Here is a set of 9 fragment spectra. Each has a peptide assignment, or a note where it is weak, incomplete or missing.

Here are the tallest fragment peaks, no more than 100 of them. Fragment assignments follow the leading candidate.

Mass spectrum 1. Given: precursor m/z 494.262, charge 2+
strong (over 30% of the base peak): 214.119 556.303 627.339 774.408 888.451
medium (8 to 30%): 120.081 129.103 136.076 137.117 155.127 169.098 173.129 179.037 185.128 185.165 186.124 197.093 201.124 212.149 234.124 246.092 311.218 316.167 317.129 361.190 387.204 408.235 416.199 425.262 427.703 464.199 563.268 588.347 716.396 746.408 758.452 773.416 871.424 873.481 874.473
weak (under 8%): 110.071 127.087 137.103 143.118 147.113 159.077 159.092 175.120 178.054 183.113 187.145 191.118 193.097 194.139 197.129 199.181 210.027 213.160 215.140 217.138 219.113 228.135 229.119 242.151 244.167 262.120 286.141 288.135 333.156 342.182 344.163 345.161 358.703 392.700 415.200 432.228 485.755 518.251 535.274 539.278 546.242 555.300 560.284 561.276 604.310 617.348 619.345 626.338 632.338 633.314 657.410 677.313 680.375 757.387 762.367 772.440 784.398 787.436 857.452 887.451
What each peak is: {"110.071": "H immonium", "120.081": "F immonium", "175.120": "y1", "186.124": "a2", "191.118": "internal-FA-CO", "197.093": "b2-NH3", "214.119": "b2", "219.113": "internal-FA", "234.124": "internal-NF-CO", "262.120": "internal-NF", "333.156": "internal-NFA", "344.163": "b3-NH3", "361.190": "b3", "415.200": "b4-NH3", "432.228": "b4", "485.755": "precursor-NH3^2+", "539.278": "y4-NH3", "556.303": "y4", "627.339": "y5", "757.387": "y6-NH3", "774.408": "y6", "871.424": "y7-NH3", "888.451": "y7"}
Interpretation: VNFAHFPR (98%)

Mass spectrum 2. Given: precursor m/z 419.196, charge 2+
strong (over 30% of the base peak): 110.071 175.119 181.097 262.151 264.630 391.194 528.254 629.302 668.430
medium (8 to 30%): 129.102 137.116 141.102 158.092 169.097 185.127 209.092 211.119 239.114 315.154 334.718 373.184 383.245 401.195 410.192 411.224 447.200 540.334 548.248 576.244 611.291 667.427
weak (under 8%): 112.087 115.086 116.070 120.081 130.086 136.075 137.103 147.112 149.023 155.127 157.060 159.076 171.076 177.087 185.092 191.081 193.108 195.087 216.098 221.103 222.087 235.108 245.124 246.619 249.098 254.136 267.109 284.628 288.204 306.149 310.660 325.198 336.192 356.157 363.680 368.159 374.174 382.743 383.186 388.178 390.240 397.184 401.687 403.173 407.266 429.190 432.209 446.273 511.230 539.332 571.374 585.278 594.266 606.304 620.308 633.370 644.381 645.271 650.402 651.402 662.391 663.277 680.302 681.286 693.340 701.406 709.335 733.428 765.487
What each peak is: {"110.071": "H immonium", "112.087": "R-NH3 immonium", "158.092": "y1-NH3", "175.119": "y1", "181.097": "a2", "191.081": "b2-H2O", "209.092": "b2", "211.119": "internal-TH-CO", "221.103": "internal-TH-H2O", "239.114": "internal-TH", "245.124": "y2-NH3", "249.098": "internal-HE-H2O", "262.151": "y2", "264.630": "y4^2+", "267.109": "internal-HE", "306.149": "y5-H2O^2+", "315.154": "y5^2+", "363.680": "y6^2+", "368.159": "internal-THE", "373.184": "y3-H2O", "391.194": "y3", "410.192": "precursor-H2O^2+", "429.190": "b4-H2O", "447.200": "b4", "511.230": "y4-NH3", "528.254": "y4", "548.248": "a5", "576.244": "b5", "611.291": "y5-H2O", "629.302": "y5", "663.277": "b6"}
Interpretation: [-17.0265]-QPTHESR (99%)

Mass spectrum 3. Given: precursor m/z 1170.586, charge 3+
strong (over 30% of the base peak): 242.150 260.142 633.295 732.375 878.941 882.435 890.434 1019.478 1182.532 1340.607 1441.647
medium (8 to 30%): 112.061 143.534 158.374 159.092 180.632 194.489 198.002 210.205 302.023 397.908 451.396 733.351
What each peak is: none
Interpretation: unidentified

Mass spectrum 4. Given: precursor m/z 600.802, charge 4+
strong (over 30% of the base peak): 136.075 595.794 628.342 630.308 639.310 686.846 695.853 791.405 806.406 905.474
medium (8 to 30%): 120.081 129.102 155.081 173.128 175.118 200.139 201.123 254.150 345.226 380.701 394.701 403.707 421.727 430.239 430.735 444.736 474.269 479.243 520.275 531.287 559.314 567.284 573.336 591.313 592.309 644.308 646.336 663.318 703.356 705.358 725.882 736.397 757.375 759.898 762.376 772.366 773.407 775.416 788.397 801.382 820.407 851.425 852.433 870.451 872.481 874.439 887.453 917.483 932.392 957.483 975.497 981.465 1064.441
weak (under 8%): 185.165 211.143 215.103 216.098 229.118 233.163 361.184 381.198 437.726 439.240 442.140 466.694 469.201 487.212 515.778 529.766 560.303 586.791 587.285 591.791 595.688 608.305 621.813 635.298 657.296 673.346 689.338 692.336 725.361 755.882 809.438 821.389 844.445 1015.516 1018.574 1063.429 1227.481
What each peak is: none
Interpretation: not identified

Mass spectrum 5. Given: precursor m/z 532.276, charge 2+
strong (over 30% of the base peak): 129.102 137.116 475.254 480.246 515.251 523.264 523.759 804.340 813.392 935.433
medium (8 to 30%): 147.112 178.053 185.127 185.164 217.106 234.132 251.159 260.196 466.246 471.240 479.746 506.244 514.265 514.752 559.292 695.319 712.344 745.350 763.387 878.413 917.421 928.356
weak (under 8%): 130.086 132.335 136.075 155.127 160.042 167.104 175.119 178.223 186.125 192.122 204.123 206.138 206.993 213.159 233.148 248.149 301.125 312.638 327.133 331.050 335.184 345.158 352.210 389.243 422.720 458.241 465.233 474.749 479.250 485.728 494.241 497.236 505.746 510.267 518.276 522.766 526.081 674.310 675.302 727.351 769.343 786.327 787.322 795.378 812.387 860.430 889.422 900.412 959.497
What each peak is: {"129.102": "y1-H2O", "130.086": "y1-NH3", "147.112": "y1", "260.196": "y2", "389.243": "y3", "518.276": "y4", "523.264": "precursor-H2O^2+", "523.759": "precursor-NH3^2+", "675.302": "b6", "786.327": "b7-H2O", "787.322": "b7-NH3", "804.340": "b7", "900.412": "b8-NH3", "917.421": "b8", "935.433": "y8"}
Interpretation: KSQAMEELK (55%); something unlisted (45%)

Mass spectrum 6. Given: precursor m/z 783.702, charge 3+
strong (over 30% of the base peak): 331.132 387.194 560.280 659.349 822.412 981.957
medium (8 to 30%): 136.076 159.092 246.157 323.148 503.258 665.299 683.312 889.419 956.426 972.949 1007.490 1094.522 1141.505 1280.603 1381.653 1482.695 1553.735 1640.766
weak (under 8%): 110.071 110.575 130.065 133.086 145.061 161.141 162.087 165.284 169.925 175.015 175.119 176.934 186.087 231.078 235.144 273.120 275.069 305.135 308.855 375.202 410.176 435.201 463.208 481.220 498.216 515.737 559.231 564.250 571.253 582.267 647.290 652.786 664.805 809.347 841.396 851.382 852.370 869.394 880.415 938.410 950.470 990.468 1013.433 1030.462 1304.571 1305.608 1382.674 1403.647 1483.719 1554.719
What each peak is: none
Interpretation: no confident match

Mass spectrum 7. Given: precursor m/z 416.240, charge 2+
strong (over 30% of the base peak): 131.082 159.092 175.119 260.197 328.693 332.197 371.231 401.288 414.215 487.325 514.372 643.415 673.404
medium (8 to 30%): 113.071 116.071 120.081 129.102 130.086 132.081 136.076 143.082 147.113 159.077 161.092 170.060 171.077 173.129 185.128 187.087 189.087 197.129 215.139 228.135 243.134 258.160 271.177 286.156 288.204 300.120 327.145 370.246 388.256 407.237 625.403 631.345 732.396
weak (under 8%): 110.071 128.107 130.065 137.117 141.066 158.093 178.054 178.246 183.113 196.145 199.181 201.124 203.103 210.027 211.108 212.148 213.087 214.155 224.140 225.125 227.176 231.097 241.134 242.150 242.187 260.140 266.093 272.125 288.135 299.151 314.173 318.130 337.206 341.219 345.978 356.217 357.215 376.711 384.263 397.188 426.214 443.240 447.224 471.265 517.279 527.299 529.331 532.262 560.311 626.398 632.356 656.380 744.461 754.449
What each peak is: {"129.102": "y1-H2O", "130.086": "y1-NH3", "131.082": "a2", "141.066": "b2-H2O", "147.113": "y1", "159.077": "b2", "159.092": "W immonium", "242.187": "y2-H2O", "260.197": "y2", "327.145": "b3-H2O", "328.693": "y5-NH3^2+", "337.206": "y5^2+", "341.219": "internal-VQL", "370.246": "y3-H2O", "371.231": "y3-NH3", "388.256": "y3", "407.237": "precursor-H2O^2+", "414.215": "internal-WVQ", "426.214": "b4-H2O", "487.325": "y4", "527.299": "internal-WVQL", "656.380": "y5-NH3", "673.404": "y5"}
Interpretation: GTWVQLK (85%); something unlisted (15%)

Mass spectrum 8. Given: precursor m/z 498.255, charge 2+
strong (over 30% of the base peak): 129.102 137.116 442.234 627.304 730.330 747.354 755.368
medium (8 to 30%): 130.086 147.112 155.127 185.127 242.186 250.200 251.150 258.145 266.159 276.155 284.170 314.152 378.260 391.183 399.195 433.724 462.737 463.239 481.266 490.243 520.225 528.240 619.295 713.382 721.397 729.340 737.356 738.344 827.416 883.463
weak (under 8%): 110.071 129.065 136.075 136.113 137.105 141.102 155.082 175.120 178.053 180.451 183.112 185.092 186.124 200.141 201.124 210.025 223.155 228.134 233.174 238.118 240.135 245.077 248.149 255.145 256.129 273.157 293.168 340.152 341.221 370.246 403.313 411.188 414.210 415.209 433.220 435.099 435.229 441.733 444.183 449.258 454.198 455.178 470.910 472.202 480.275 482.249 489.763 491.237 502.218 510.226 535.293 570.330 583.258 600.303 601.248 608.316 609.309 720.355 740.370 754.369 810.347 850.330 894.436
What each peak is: none
Interpretation: unidentified

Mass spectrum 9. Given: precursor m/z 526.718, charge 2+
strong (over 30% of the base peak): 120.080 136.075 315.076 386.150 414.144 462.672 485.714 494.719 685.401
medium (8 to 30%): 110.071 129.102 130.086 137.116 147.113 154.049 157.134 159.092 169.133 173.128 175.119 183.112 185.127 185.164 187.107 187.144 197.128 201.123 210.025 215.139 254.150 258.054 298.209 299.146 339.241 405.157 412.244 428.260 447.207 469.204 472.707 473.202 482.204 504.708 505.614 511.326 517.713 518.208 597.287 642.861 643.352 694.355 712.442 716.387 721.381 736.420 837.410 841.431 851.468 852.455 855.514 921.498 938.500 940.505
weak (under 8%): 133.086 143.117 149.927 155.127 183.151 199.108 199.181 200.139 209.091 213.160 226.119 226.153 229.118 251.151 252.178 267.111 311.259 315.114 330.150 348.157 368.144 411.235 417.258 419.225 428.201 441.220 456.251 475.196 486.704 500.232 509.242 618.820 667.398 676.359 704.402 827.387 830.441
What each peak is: none
Interpretation: no reliable match

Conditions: The origin of the sample is Homo sapiens. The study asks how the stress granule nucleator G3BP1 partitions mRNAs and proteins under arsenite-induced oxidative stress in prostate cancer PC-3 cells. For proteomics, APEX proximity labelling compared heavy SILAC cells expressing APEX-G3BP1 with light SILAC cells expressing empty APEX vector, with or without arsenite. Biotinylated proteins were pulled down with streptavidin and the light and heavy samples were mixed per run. SILAC (13C6-Arg, D4-Lys); APEX-G3BP1 or empty-vector APEX biotin-tyramide/H2O2 proximity labelling; streptavidin bead pull-down; light and heavy pull-downs mixed; Orbitrap Fusion Lumos LC-MS/MS. Experimental condition: strain: PC-3; material: cells; extract: streptavidin pull-down of APEX-biotinylated proteins; silac mix: light empty-vector APEX control and heavy APEX-G3BP1. Digestion was done with trypsin. Spectra from Orbitrap Fusion Lumos, fragmentation method HCD.